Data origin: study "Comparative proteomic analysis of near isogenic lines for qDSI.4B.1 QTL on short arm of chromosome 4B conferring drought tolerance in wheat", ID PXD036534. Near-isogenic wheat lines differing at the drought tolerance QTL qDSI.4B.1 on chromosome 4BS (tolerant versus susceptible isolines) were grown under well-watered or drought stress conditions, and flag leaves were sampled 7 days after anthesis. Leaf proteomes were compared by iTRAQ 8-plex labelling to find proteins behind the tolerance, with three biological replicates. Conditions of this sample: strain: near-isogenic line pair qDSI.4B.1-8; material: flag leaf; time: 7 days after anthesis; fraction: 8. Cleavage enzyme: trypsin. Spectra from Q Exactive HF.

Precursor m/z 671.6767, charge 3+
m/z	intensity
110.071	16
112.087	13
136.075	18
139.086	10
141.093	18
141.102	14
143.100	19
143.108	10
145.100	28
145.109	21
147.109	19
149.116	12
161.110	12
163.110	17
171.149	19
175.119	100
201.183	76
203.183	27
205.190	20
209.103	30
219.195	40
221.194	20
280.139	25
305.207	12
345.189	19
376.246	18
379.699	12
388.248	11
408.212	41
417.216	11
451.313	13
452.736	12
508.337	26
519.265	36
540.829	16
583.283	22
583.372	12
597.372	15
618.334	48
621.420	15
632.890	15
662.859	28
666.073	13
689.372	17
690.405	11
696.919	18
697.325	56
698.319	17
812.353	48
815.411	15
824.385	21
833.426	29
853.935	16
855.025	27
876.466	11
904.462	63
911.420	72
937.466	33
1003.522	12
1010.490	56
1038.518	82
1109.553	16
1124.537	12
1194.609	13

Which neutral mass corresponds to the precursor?
First m/z − 1.00728, then × 3: 2012.008 Da.

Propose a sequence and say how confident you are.
AHAPAAVASGAVVVDNSSAYR
Reliability: confident
Other candidates: -

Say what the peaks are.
{"175.12": "y1", "583.28": "y5", "697.33": "y6", "812.35": "y7", "911.42": "y8", "1010.49": "y9", "1109.55": "y10", "209.10": "b2", "280.14": "b3", "519.27": "b6", "618.33": "b7", "689.37": "b8", "345.19": "b8++", "833.43": "b10", "417.22": "b10++", "904.46": "b11", "452.74": "b11++", "1003.52": "b12", "379.70": "b9-H2O++", "815.41": "b10-H2O", "408.21": "b10-H2O++", "876.47": "a11", "110.07": "imm H", "112.09": "imm R-NH3", "136.08": "imm Y"}

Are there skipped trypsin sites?
The peptide contains none.

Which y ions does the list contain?
y1, y5, y6, y7, y8, y9 and y10.

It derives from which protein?
aspartate-semialdehyde dehydrogenase (CFC21_073636, A0A9R1KVE0), residues 115 to 135; the same sequence is also encoded elsewhere (other genes: 2).

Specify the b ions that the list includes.
b2, b3, b6, b7, b8, b10, b11 and b12.